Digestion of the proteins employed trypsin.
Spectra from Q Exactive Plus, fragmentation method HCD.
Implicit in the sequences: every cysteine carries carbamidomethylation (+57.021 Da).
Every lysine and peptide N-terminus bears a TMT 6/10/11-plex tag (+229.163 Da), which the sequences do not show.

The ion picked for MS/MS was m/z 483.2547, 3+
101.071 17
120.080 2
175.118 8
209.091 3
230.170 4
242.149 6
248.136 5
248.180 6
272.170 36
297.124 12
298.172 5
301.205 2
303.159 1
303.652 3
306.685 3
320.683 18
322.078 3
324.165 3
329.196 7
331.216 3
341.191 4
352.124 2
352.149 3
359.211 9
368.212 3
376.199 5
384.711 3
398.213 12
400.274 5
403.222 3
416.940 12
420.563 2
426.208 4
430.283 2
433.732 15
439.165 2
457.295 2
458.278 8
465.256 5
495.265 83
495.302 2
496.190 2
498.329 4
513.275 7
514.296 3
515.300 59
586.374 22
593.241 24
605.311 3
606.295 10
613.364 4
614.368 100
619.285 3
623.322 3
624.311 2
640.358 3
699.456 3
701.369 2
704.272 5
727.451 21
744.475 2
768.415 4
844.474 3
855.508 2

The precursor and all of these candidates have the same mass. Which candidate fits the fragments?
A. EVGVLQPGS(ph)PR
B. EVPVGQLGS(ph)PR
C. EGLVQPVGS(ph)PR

EVGVLQPGS(ph)PR, option A. How many b and y ions match? 12 for A, 6 for B and 5 for C.

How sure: very strong, 99%
Identified fragments:
- 101.07: imm(Q)
- 175.12: y1
- 230.17: whole tag
- 242.15: int(LQ)
- 248.14: y5-H3PO4(2+)
- 272.17: y2
- 297.12: y5(2+)
- 322.08: int(PGS(ph))
- 331.22: a1
- 341.19: y3-H3PO4
- 352.15: y6-H2O(2+)
- 359.21: b1
- 398.21: y4-H3PO4
- 430.28: a2
- 439.17: y3
- 458.28: b2
- 495.27: y5-H3PO4
- 496.19: y4
- 515.30: b3
- 586.37: a4
- 593.24: y5
- 614.37: b4
- 623.32: y6-H3PO4
- 699.46: a5
- 704.27: y6-NH3
- 727.45: b5
- 855.51: b6